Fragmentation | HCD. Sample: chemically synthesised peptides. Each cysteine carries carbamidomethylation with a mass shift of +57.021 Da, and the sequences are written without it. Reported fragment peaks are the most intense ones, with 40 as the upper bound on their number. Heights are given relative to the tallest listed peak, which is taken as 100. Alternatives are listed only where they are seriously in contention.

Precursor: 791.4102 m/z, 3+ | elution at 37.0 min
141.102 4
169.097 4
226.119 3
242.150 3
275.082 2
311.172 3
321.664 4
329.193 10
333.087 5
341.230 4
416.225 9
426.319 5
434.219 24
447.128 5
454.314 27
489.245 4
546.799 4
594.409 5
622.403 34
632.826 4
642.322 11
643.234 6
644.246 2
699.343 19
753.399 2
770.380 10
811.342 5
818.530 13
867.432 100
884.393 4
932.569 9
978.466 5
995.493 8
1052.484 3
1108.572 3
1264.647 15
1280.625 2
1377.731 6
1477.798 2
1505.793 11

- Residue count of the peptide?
  Length: 23 residues.

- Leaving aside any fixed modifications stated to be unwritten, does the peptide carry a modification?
  No reportable modification.

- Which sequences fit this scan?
  RALLPAPVNCGDLQPAGPESPGR, probability 99%

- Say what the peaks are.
  internal-PA-CO = 141.102, internal-PA = 169.097, internal-QP = 226.119, internal-LQ = 242.150, internal-NC = 275.082, internal-PVN = 311.172, y_6++ = 321.664, y_3+ = 329.193, internal-CGD = 333.087, b_3+ = 341.230, y_4+ = 416.225, a_4+ = 426.319, y_9++ = 434.219, internal-NCGD = 447.128, b_4+ = 454.314, y_10-H2O++ = 489.245, b_10++ = 546.799, a_6+ = 594.409, b_6+ = 622.403, b_12++ = 632.826, y_6+ = 642.322, y_7+ = 699.343, b_14++ = 753.399, y_8+ = 770.380, b_8+ = 818.530, y_9+ = 867.432, b_9+ = 932.569, y_10-NH3+ = 978.466, y_10+ = 995.493, y_11+ = 1108.572, b_12+ = 1264.647, y_13+ = 1280.625, b_13+ = 1377.731, a_14+ = 1477.798, b_14+ = 1505.793

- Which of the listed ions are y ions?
  y3, y4, y6, y7, y8, y9, y10, y11 and y13.